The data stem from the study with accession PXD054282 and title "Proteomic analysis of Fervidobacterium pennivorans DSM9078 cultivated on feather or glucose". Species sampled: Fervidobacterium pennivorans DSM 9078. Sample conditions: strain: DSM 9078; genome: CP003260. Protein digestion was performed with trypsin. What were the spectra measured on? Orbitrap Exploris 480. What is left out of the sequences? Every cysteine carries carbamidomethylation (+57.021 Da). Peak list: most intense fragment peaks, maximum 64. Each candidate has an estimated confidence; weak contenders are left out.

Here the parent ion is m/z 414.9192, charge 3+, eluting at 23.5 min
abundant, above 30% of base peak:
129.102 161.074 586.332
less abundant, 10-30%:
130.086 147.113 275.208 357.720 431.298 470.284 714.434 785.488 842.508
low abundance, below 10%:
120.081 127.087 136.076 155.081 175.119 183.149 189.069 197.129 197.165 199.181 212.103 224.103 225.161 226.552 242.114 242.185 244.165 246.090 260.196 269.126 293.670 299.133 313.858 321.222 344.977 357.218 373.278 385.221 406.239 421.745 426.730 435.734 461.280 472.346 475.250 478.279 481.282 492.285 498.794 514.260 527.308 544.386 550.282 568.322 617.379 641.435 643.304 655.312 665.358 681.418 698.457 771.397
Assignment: LRDEEKVILK (99%)
Modified residues: none; Calculated mass: 1241.7343 Da; Bonds covered: 7 of 9; Observed mass: 1241.736 Da
Assignments: y(1)-H2O = 129.102, y(1) = 147.113, y(1)-NH3 = 130.086, b(2)-NH3++ = 127.087, a(3) = 357.218, y(2) = 260.196, y(2)-H2O = 242.185, y(8)-H2O++ = 478.279, b(6) = 771.397, b(5) = 643.304, b(4) = 514.260, b(7)++ = 435.734, b(7)-H2O++ = 426.730, y(4) = 472.346, b(8)++ = 492.285, y(3) = 373.278, b(3) = 385.221